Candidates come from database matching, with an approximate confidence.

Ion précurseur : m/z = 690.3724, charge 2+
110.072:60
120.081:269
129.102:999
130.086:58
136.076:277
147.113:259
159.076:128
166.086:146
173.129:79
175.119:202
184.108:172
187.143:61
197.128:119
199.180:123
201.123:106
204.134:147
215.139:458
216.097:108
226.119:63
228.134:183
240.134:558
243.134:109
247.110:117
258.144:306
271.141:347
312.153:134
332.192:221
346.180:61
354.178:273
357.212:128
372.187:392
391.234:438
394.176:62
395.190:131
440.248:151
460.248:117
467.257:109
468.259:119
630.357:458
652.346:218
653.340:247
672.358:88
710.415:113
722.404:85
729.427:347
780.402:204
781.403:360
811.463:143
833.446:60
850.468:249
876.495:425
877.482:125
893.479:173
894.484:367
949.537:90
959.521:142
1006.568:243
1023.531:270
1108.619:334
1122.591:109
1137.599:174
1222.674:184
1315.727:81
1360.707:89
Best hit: ASVVM[Oxidation]FVGLQGAGK
P(correct): 99%
PTMs: oxidation on M5
Molecular formula: C61H102N16O18S
Calculated mass: 1378.7279 Da
Share of listed intensity explained: 39%
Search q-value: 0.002
Observed mass: 1378.730 Da
Residues the ladder does not order: A1-S2, G8-L9, G11-A12
Peak assignments:
- 120.081: imm F
- 129.102: y1-H2O
- 130.086: y1-NH3
- 147.113: y1
- 159.076: b2
- 204.134: y2
- 240.134: b3-H2O
- 258.144: b3
- 332.192: y4
- 346.180: VVM[Oxidation] internal
- 357.212: b4
- 394.176: VM[Oxidation]F internal
- 440.248: b5-CH4SO
- 460.248: y5
- 630.357: y7
- 729.427: y8
- 876.495: y9
- 1023.531: y10
- 1122.591: y11

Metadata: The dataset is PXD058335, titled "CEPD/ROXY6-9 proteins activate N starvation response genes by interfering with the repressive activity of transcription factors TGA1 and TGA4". The sample material stems from Arabidopsis thaliana. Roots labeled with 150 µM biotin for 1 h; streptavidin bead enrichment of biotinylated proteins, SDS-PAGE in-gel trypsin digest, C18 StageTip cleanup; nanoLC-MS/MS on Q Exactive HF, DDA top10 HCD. Sample conditions: strain: Col-0; material: root; treatment: biotin 150 µM, 1 h; extract: streptavidin pull-down of biotinylated proteins. Peptides were produced with trypsin as the protease. Spectrometer: Q Exactive HF. These are deconvoluted peaks, so an ion of higher charge, the precursor included, can appear at its 1+ m/z.